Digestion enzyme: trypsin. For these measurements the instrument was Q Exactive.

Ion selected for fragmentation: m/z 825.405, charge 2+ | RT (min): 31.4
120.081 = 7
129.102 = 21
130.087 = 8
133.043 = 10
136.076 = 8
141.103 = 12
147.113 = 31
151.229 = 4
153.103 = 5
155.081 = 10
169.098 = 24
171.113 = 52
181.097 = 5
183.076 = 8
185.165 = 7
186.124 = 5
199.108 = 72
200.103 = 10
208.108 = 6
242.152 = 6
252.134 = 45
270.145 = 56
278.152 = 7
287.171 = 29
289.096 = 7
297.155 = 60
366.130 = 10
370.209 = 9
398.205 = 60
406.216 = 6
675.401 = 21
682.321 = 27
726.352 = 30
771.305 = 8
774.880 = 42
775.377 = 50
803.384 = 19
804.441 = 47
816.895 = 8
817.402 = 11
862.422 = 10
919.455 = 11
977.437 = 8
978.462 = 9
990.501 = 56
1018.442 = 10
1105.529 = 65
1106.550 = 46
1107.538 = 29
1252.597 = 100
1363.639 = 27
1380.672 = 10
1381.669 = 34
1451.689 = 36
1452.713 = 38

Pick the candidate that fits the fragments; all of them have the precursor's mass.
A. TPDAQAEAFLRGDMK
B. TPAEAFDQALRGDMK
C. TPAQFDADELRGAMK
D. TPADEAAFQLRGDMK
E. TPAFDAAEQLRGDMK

C

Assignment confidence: 99%
Assigned peaks:
* 120.08 = immonium F
* 129.10 = y(1)-H2O
* 130.09 = y(1)-NH3
* 141.10 = internal PA-CO
* 147.11 = y(1)
* 169.10 = internal PA
* 171.11 = a(2)
* 181.10 = b(2)-H2O
* 199.11 = b(2)
* 200.10 = internal AQ
* 242.15 = a(3)
* 252.13 = b(3)-H2O
* 270.15 = b(3)
* 278.15 = y(2)
* 297.16 = internal PAQ
* 370.21 = a(4)
* 398.21 = b(4)
* 406.22 = y(4)
* 675.40 = y(6)
* 682.32 = y(12)-NH3^2
* 726.35 = y(13)^2
* 774.88 = y(14)^2
* 775.38 = y(14)^2 iso1
* 804.44 = y(7)
* 816.90 = precursor-NH3^2
* 817.40 = precursor-NH3^2 iso1
* 919.46 = y(8)
* 990.50 = y(9)
* 1105.53 = y(10)
* 1252.60 = y(11)
* 1363.64 = y(12)-NH3
* 1380.67 = y(12)
* 1451.69 = y(13)